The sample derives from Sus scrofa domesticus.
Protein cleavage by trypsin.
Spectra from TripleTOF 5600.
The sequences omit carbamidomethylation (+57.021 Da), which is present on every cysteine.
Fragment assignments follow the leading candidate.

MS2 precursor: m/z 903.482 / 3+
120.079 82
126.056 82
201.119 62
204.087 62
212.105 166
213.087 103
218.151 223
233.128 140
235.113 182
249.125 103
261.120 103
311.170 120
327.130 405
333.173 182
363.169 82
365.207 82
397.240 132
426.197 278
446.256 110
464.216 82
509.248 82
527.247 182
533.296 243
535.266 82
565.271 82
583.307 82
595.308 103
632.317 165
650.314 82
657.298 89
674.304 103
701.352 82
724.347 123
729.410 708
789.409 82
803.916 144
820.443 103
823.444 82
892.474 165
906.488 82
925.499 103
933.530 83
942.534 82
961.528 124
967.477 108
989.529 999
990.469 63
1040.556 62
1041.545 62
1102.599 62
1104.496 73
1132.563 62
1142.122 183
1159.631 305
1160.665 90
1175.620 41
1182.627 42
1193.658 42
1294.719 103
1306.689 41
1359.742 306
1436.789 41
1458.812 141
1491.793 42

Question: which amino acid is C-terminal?
Lysine, i.e. K.

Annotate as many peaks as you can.
120.079: F immonium; 213.087: b2; 218.151: y2; 249.125: int(TF); 311.170: int(PNV); 327.130: b3; 333.173: y3; 365.207: y7^2; 426.197: b4; 446.256: y4; 527.247: b5; 533.296: y5; 583.307: int(PVSLDA); 657.298: b6-NH3; 674.304: b6; 729.410: y7; 803.916: b15^2; 892.474: y8; 961.528: y18^2; 989.529: y9; 1102.599: y10; 1132.563: b10-NH3; 1142.122: y21^2; 1159.631: y11; 1359.742: y13; 1458.812: y14

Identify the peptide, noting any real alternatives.
DPNVTFLPHQTVSIGLPYPVSLDAK
How sure: 0.99

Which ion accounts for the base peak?
m/z 989.529 = y9; the last 9 residues (PYPVSLDAK), charge 1+.

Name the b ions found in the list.
b2, b3, b4, b5, b6 and b15.